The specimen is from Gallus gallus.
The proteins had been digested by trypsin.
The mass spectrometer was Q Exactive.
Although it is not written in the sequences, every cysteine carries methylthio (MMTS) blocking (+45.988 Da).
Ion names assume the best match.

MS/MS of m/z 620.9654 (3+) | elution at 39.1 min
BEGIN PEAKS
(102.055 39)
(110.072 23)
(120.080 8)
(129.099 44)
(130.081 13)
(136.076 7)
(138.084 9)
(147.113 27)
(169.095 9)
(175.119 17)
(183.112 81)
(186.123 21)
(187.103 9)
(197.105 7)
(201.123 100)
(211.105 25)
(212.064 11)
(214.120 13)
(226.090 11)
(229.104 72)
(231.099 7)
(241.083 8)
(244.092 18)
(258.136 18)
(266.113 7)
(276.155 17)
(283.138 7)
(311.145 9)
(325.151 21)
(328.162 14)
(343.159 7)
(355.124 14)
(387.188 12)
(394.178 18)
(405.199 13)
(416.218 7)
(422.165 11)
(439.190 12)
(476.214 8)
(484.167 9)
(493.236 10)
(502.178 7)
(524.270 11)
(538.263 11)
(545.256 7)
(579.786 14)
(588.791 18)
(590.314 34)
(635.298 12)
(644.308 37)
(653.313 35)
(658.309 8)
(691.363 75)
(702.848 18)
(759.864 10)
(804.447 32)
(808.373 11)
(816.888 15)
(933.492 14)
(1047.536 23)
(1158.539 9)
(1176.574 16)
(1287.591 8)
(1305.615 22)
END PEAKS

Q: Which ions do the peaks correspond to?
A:
102.055	a_1
147.113	y_1
186.123	int GK
201.123	a_2
211.105	b_2-H2O
214.120	int VN
244.092	int EN
276.155	y_2
325.151	b_3-H2O
328.162	int VNN
343.159	b_3
387.188	y_3-H2O
405.199	y_3
416.218	int TGKE
439.190	b_4-H2O
502.178	int EENE
524.270	y_9++
538.263	b_5-H2O
579.786	y_10-H2O++
588.791	y_10++
590.314	y_5
644.308	y_11-H2O++
653.313	y_11++
691.363	y_6
702.848	y_12++
759.864	y_13++
804.447	y_7
808.373	y_14-NH3++
816.888	y_14++
933.492	y_8
1047.536	y_9
1176.574	y_10
1305.615	y_11

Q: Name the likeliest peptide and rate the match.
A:
1) EVNNVEENEITGKEEK, probability 99%

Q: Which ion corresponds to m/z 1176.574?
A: It is y_10 at m/z 1176.574: the last 10 residues (ENEITGKEEK), charge 1+.

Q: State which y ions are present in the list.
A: y1, y2, y3, y5, y6, y7, y8, y9, y10, y11, y12, y13 and y14.

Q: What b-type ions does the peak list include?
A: b3.

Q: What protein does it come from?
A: Caldesmon (CALD1, P12957), residues 130 to 145.